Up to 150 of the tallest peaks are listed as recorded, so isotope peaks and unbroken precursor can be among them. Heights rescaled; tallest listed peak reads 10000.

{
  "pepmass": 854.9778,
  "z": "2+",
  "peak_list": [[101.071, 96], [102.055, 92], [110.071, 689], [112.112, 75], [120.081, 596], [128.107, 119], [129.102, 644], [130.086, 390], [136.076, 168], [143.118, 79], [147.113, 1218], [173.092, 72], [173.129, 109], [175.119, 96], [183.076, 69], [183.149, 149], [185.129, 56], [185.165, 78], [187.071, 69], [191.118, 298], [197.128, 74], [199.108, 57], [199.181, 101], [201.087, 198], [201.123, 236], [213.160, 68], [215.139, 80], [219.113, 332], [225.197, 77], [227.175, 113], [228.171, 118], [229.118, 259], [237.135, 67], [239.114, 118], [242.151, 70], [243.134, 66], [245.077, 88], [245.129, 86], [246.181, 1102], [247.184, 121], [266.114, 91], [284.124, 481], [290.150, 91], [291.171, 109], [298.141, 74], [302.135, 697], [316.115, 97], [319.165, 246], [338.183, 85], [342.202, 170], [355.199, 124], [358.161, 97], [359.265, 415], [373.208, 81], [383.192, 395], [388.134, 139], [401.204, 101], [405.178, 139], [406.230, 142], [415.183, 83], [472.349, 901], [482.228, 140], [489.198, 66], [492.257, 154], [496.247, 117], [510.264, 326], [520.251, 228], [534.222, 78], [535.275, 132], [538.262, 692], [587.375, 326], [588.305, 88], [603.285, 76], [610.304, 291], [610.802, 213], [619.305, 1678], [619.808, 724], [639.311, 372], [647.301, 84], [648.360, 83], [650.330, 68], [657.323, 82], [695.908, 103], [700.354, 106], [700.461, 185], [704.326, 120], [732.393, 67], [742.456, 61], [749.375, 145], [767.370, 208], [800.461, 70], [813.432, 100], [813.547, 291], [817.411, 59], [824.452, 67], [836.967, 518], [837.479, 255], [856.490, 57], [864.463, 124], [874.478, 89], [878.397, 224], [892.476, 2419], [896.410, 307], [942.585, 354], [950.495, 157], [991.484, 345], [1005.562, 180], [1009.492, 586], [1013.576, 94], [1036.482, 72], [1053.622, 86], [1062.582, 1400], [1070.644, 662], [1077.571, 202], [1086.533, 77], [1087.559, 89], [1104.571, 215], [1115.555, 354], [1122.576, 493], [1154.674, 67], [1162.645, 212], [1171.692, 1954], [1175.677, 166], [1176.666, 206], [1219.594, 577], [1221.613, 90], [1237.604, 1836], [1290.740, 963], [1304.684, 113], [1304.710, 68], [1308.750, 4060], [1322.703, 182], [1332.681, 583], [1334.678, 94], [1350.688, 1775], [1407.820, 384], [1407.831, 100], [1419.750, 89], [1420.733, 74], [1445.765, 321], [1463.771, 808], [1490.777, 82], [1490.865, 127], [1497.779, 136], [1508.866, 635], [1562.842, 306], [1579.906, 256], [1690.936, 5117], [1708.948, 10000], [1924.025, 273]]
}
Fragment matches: immonium Q (101.071), a1 (102.055), immonium H (110.071), y1-H2O (129.102), y1-NH3 (130.086), y1 (147.113), a2 (173.092), int(TV-CO) (173.129), b2-H2O (183.076), int(LV-CO) (185.165), int(LL-CO) (199.181), b2 (201.087), int(TV) (201.123), int(LV) (213.160), int(EL-CO) (215.139), int(LL) (227.175), y2-H2O (228.171), int(LD) (229.118), int(VH) (237.135), int(HT) (239.114), int(EL) (243.134), y2 (246.181), y2 iso1 (247.184), b3-H2O (284.124), b3 (302.135), int(TVH) (338.183), int(LLD) (342.202), y3 (359.265), a4 (373.208), b4-H2O (383.192), b4 (401.204), y4 (472.349), b9-H2O++ (496.247), a5 (510.264), b5-H2O (520.251), b5 (538.262), y5 (587.375), b11-H2O++ (610.304), b11-H2O++ iso1 (610.802), b11++ (619.305), b11++ iso1 (619.808), b6 (639.311), y6 (700.461), b13++ (732.393), b7 (767.370), y7 (813.547), b8-H2O (878.397), b8 (896.410), y8 (942.585), b9-H2O (991.484), b9 (1009.492), y9-NH3 (1053.622), y9 (1070.644), b10-H2O (1104.571), b10 (1122.576), y10-NH3 (1154.674), y10 (1171.692), b11-H2O (1219.594), b11 (1237.604), y11-H2O (1290.740), y11 (1308.750), b12-H2O (1332.681), b12 (1350.688), y12 (1407.820), b13-H2O (1445.765), b13 (1463.771), y13-H2O (1490.865), y13 (1508.866), b14 (1562.842), y14 (1579.906), parent (1708.948)
Shortlist: {"EATVHTQELLDLLVK": "99%"}
Elemental formula: C76H129N19O25
Intensity explained: 70%
Backbone bonds with an ion: 14 of 14
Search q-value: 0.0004
Precursor neutral mass: 1707.941 Da
Residues the ladder does not order: none

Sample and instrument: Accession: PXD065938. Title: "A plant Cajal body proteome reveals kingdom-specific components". Organism of origin: Nicotiana benthamiana. The sample: material: leaf nuclear fractions and isolated Cajal bodies; extract: fluorescence-activated sorted nuclei and particles, crosslink reversed; method: label-free, Orbitrap Exploris 480, top20 HCD; pooled peak list. Digest: trypsin. Processing: isotope clusters collapsed and converted to charge 1; other peaks left as measured.